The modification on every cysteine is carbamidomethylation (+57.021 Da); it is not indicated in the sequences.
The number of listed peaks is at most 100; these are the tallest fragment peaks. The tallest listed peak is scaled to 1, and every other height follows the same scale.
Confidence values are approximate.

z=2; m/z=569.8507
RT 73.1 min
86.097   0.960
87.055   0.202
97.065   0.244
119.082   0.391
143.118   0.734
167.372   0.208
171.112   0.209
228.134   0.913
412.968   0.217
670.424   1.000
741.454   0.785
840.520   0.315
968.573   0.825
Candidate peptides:
1) AVGAVAPVLVSR	90%
Elemental formula: C51H91N15O14
Backbone bonds with an ion: 5 of 11
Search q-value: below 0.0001
From protein: Uncharacterized protein (CHLRE_03g161100v5, A0A2K3DWE7)
Residues: 167-178
Species: Chlamydomonas reinhardtii
Residues the ladder does not order: A1-V2, P7-R12
Assigned peaks: 670.42 (y6); 86.10 (imm. L/I); 228.13 (b3); 968.57 (y10); 741.45 (y7); 143.12 (a2); 840.52 (y8); 171.11 (b2)

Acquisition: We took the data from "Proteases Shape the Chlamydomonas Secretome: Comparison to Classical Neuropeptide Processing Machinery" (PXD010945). The sample material stems from Chlamydomonas reinhardtii. Experimental condition: material: soluble secretome of mating gametes; extract: SDS-PAGE gel slice, tryptic digest. The digesting enzyme was trypsin. Acquisition instrument: Orbitrap Fusion.